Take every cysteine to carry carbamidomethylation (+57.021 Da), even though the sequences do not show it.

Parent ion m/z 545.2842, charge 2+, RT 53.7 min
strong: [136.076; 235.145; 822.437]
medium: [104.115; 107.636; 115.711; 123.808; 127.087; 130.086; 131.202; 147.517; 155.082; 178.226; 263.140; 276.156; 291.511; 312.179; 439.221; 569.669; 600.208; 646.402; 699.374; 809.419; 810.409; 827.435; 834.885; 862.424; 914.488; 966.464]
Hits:
* YVQFLYEK - 99%
Chemical formula: C54H76N10O14
Calculated mass: 1088.5542 Da
Mass error: -0.4 ppm
Intensity explained: 57%
Backbone bonds with an ion: 4 of 7
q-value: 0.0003
Taxon: Plasmodium berghei
Observed mass: 1088.554 Da
Interpreted peaks: y2 at 276.156, y3 at 439.221, y5 at 699.374, y6 at 827.435, b2 at 263.140, y1-NH3 at 130.086, y6-H2O at 809.419, y6-NH3 at 810.409, a2 at 235.145, Y immonium at 136.076

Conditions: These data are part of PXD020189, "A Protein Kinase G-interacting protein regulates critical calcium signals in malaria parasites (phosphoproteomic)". The origin of the sample is Plasmodium berghei ANKA. Conditions of this sample: strain: ANKA. For digestion, trypsin was used. Spectra were acquired on Orbitrap Fusion Lumos.